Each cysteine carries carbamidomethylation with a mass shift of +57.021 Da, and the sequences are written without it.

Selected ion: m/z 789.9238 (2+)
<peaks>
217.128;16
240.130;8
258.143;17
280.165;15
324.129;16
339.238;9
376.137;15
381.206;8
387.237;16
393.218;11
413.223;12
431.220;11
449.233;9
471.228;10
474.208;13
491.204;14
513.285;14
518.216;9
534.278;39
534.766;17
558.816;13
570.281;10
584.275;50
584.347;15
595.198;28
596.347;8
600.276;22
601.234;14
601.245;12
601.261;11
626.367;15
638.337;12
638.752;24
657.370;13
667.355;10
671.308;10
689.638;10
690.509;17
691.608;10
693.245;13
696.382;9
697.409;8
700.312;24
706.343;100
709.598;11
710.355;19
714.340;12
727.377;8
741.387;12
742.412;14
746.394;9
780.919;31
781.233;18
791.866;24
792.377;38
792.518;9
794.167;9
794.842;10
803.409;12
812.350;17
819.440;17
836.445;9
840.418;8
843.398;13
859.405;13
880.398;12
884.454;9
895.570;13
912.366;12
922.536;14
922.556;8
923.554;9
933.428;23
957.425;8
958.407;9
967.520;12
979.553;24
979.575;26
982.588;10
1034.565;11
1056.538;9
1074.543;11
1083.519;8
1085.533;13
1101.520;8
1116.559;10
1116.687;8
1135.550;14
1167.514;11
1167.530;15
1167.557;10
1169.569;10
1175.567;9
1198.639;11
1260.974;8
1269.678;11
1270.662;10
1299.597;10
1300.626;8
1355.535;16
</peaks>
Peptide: VFSEHGLLTTIAYK
Est. probability: 30%
Other contenders: VFSEHGLLTTLAYK (30%)
Mass alone cannot separate the I and L versions.
Measured neutral mass: 1577.833 Da
Peak annotations for the leading candidate:
y3: 381.206
y6: 696.382
y8: 922.556
y9: 979.575
y10++: 558.816
b5: 600.276
b11: 1198.639
b12: 1269.678
b10-H2O++: 534.278
precursor-H2O++: 780.919
y8 13C: 923.554

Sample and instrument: Experimental condition: organism: Macaca fascicularis; material: sperm. The sample was digested using trypsin. Instrument: timsTOF Pro.